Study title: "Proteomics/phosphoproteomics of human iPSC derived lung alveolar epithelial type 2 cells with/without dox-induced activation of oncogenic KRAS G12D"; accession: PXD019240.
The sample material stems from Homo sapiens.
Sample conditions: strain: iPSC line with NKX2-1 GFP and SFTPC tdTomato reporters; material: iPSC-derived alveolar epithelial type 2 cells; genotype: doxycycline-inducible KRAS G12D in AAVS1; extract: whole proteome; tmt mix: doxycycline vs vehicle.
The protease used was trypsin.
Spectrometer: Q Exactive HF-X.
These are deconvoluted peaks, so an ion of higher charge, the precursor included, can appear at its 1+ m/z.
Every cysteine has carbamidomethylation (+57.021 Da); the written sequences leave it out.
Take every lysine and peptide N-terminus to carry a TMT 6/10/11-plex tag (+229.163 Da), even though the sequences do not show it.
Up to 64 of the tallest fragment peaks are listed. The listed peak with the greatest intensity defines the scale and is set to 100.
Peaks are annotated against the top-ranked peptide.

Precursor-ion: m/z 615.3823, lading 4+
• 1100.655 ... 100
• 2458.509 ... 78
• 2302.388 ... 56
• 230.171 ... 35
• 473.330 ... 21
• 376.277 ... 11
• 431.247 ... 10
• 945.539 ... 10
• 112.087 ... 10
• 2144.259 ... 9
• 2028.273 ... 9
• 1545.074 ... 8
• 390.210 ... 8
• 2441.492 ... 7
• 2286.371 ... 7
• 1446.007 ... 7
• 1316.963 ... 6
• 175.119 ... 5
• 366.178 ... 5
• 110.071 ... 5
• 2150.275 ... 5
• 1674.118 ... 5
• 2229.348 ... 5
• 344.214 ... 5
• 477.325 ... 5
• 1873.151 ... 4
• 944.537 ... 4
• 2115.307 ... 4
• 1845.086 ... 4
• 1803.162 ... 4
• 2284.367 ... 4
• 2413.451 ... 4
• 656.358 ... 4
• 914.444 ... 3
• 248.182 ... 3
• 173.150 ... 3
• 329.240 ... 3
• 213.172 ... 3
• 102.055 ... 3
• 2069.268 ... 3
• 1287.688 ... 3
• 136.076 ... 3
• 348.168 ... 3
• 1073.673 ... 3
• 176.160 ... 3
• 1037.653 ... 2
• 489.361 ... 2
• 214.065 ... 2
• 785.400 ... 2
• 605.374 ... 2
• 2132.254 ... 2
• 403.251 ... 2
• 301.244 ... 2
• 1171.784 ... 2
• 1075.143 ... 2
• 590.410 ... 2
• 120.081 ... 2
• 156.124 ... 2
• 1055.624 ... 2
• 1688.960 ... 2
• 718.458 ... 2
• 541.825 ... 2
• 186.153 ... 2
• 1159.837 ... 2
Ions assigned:
m/z 376.277: y1
m/z 489.361: y2
m/z 1316.963: y5
m/z 1446.007: y6
m/z 1545.074: y7
m/z 1674.118: y8
m/z 1803.162: y9
m/z 2028.273: y11
m/z 2115.307: y12
m/z 344.214: b1
m/z 431.247: b2
m/z 656.358: b4
m/z 785.400: b5
m/z 914.444: b6
m/z 403.251: a2
m/z 2458.509: precursor
m/z 102.055: imm(E)
m/z 230.171: tag ion
Possible peptides:
1. NSPQEEVELKKLK, probability 99%
Mods: only the fixed ones; Precursor mass error: +0.9 ppm; Share of listed intensity explained: 37%; Bond coverage: 9 of 12; Protein match: BAG family molecular chaperone regulator 1 (BAG1, Q99933); Position in protein: 222-234; Species: Homo sapiens; Observed mass: 2457.500 Da